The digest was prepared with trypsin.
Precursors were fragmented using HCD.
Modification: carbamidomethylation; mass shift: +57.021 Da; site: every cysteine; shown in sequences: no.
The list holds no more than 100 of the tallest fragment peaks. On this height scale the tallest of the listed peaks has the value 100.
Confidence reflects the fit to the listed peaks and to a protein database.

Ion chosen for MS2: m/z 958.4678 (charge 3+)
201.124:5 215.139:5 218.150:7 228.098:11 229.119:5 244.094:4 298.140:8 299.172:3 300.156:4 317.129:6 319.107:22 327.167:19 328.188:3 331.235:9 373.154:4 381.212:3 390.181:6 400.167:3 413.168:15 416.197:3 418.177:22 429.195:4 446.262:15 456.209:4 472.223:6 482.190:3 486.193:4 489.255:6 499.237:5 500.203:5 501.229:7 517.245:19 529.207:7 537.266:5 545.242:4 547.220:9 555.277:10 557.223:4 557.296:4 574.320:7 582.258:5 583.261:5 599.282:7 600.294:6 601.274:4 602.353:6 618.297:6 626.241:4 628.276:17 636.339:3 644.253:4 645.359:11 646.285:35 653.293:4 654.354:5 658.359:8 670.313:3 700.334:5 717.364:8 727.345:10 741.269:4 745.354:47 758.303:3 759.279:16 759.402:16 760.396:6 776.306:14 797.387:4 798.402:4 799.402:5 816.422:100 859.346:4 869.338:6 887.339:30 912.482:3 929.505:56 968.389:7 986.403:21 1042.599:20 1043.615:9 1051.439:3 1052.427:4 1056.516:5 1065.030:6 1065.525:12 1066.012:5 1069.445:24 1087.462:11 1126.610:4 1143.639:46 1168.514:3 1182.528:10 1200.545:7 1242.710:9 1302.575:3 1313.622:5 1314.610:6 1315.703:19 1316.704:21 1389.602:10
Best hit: TGCVVEVPAEDSGSDQVTLIGNAQDLAK
Estimated confidence: 99%
Modified residues: only the fixed ones; Chemical formula: C119H197N33O47S; Calculated mass: 2872.3760 Da; Mass error: +1.9 ppm; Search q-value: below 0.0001; Residues whose order the peaks leave open: T1-C3, P8-Q16, A27-K28
Peak annotations:
  816.422 y8
  929.505 y9
  745.354 b7
  1143.639 y11
  646.285 b6
  319.107 b3
  418.177 b4
  1042.599 y10
  517.245 b5
  628.276 b6-H2O
  759.402 y7
  413.168 PAED internal
  446.262 y4
  1065.525 y21++ 13C
  645.359 y6
  727.345 b7-H2O
  1242.710 y12
  331.235 y3
  298.140 PAE internal
  717.364 a7
  218.150 y2
  574.320 y5
  390.181 a4
  317.129 GCV internal
  618.297 a6
  1065.030 y21++
  799.402 y8-NH3
  201.124 y2-NH3
  229.119 VE internal
  215.139 TL internal
  500.203 PAEDS internal
  499.237 b5-H2O
  1056.516 y21-NH3++
  244.094 DQ internal
  557.223 PAEDSG internal
  557.296 y5-NH3
  1126.610 y11-NH3
  400.167 b4-H2O
  328.188 VVE internal
  416.197 GCVV internal
  912.482 y9-NH3
Probably mixed in: ADIEVSCFDYDGIDAVK (2+, m/z 958.93): b3 300.156, y6 602.353, y11 1302.575, y12 1389.602